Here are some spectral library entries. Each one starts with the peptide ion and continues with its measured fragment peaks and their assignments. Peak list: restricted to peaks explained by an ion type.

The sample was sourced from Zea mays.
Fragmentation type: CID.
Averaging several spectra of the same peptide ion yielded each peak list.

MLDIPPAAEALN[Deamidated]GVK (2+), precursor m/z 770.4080
```text
217.130 = 4 a2
245.129 = 10 b2
303.201 = 2 y3
342.194 = 3 internal LDI
360.154 = 79 b3
418.223 = 5 y4
445.240 = 31 a4
473.236 = 18 b4
531.306 = 2 y5
534.284 = 97 y11²⁺
542.289 = 2 a5
553.291 = 3 internal PAAEAL
570.291 = 9 b5
590.831 = 2 y12²⁺
602.341 = 8 y6
731.383 = 3 y7
802.418 = 6 y8
873.451 = 6 y9
952.502 = 2 y10-H2O
970.508 = 27 y10
1049.556 = 6 y11-H2O
1050.546 = 2 y11-NH3
1067.561 = 100 y11
1180.649 = 5 y12
1295.670 = 4 y13
1296.679 = 5 y13 M+1
```
Confidence in the match: very high